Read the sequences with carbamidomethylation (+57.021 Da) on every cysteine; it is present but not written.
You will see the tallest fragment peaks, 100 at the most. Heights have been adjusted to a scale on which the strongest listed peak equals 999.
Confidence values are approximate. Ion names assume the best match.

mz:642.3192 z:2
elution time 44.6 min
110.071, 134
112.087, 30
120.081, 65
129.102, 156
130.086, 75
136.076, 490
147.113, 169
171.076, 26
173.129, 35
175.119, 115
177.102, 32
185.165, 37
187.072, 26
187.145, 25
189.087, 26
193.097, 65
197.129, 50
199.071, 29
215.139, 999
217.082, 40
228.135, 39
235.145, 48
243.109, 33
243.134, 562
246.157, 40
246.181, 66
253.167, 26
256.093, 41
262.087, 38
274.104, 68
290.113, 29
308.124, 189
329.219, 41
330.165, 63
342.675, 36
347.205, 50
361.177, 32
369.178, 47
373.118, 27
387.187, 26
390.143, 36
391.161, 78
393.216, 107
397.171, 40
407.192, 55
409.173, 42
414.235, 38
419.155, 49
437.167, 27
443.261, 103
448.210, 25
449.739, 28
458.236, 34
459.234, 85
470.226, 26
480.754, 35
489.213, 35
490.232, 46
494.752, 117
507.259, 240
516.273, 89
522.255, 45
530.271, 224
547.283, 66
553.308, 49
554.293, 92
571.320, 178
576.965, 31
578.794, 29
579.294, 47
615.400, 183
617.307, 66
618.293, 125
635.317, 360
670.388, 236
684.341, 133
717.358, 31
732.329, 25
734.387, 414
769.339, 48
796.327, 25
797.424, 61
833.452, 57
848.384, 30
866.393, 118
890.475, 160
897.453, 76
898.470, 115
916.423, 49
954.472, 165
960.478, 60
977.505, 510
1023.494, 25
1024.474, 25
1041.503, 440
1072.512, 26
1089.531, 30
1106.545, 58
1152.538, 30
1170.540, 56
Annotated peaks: 129.102 y1-18; 130.086 y1-17; 136.076 imm(Y); 147.113 y1; 189.087 ES-28 internal; 199.071 ES-18 internal; 215.139 a2; 217.082 ES internal; 228.135 VQ internal; 243.109 QN internal; 243.134 b2; 246.181 y2; 256.093 ESG-18 internal; 262.087 NM(ox) internal; 274.104 ESG internal; 290.113 SGY-18 internal; 308.124 SGY internal; 329.219 y3-64; 330.165 b3; 369.178 b4-18; 387.187 b4; 390.143 QNM(ox) internal; 393.216 y3; 407.192 SGYV internal; 437.167 ESGY internal; 443.261 y4-64; 489.213 VQNM(ox) internal; 490.232 y4-17; 507.259 y4; 571.320 y5-64; 618.293 y5-17; 635.317 y5; 670.388 y6-64; 717.358 y6-17; 734.387 y6; 833.452 y7-64; 890.475 y8-64; 897.453 y7; 954.472 y8; 977.505 y9-64; 1023.494 y9-18; 1024.474 y9-17; 1041.503 y9; 1106.545 y10-64; 1152.538 y10-18; 1170.540 y10
Call: LESGYVQNM(ox)VK
Probability correct: 0.99
Mods: oxidation on M9 | Elemental formula: C55H90N14O19S | Calculated mass: 1282.6227 Da | Error: +0.9 ppm | Matched intensity: 69% | Bond coverage: 10 of 10 | Order taken from the database: none

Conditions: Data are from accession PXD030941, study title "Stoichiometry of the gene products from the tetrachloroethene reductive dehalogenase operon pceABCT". The sample was sourced from Dehalobacter restrictus. Digestion protease: trypsin. Acquisition details: instrument Orbitrap Exploris 480, fragmentation HCD.